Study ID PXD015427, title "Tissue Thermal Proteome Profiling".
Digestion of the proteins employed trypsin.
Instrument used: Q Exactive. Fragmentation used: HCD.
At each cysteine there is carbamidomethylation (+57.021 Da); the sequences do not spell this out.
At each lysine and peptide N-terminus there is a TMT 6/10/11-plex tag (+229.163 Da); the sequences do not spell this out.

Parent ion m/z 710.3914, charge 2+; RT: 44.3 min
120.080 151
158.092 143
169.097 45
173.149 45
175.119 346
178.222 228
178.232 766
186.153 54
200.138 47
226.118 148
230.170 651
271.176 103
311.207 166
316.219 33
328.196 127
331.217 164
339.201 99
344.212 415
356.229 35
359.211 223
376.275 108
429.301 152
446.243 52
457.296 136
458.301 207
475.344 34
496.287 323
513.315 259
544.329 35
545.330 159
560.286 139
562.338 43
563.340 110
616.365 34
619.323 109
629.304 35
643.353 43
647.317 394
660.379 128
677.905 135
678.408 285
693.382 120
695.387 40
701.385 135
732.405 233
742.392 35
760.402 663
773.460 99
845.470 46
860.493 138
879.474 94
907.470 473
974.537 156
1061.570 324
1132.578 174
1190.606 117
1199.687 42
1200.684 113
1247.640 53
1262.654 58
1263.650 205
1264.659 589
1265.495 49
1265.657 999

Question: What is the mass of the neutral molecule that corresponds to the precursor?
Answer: 1418.768 Da, from (m/z − 1.00728) × 2.

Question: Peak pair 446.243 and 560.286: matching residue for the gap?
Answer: A residue mass of 114.043, that of asparagine (N), matches the observed gap of 114.043.

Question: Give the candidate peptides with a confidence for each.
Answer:
- ESNSLFPAGIR (very high)

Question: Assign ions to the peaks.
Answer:
m/z 120.080: immonium F
m/z 158.092: y1-NH3
m/z 169.097: int PA
m/z 175.119: y1
m/z 226.118: int PAG
m/z 230.170: intact tag
m/z 271.176: y2-NH3
m/z 328.196: y3-NH3
m/z 331.217: a1
m/z 339.201: int PAGI
m/z 359.211: b1
m/z 446.243: b2
m/z 496.287: y5-NH3
m/z 513.315: y5
m/z 560.286: b3
m/z 619.323: a4
m/z 629.304: b4-H2O
m/z 643.353: y6-NH3
m/z 647.317: b4
m/z 660.379: y6
m/z 701.385: precursor-H2O(2+)
m/z 732.405: a5
m/z 742.392: b5-H2O
m/z 760.402: b5
m/z 773.460: y7
m/z 860.493: y8
m/z 879.474: a6
m/z 907.470: b6
m/z 974.537: y9
m/z 1061.570: y10
m/z 1132.578: b9

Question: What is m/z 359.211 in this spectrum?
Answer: What appears at m/z 359.211 is b1, namely the first residue (E), charge 1+.

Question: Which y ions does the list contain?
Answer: y1, y5, y6, y7, y8, y9 and y10.

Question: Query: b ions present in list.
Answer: b1, b2, b3, b4, b5, b6 and b9.